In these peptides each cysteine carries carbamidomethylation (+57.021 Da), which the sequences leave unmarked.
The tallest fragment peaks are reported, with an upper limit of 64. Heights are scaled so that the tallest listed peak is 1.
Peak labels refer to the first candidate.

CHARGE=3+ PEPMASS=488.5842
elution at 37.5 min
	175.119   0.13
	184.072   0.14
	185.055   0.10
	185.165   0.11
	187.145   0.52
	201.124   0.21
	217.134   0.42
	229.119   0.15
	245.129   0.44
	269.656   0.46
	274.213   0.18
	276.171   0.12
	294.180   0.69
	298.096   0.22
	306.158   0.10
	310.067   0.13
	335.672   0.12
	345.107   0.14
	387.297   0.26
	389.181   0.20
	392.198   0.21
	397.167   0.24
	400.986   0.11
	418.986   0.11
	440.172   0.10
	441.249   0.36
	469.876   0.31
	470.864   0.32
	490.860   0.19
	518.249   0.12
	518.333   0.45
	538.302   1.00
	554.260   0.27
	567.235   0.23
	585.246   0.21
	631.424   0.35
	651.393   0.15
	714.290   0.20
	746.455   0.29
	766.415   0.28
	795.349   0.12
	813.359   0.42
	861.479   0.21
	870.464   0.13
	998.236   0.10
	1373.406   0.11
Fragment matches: 294.180 -> y2, 441.249 -> y3, 538.302 -> y4, 269.656 -> y4^2, 651.393 -> y5, 766.415 -> y6, 397.167 -> b3, 585.246 -> b5, 813.359 -> b7, 276.171 -> y2-18, 861.479 -> y7-18, 567.235 -> b5-18, 795.349 -> b7-18, 392.198 -> int(PFF)
Call: VCHSTLDLPFFK (0.99)
Chemical formula: C68H102N16O18S; Theoretical neutral mass: 1462.7279 Da; Error: +2.0 ppm; Explained intensity: 41%; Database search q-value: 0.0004; Protein: Zonadhesin (ZAN, A0A8U0UYF9); Observed mass: 1462.731 Da; Order not fixed by the main ion series: V1-H3, S4-T5, F11-K12

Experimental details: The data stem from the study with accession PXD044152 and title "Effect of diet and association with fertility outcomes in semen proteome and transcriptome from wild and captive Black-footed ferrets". The origin of the sample is Mustela nigripes. Sample details: material: semen (pooled by diet group); method: C18 nanoLC 60 min, Orbitrap Exploris 480, data-dependent acquisition. Protein cleavage by trypsin.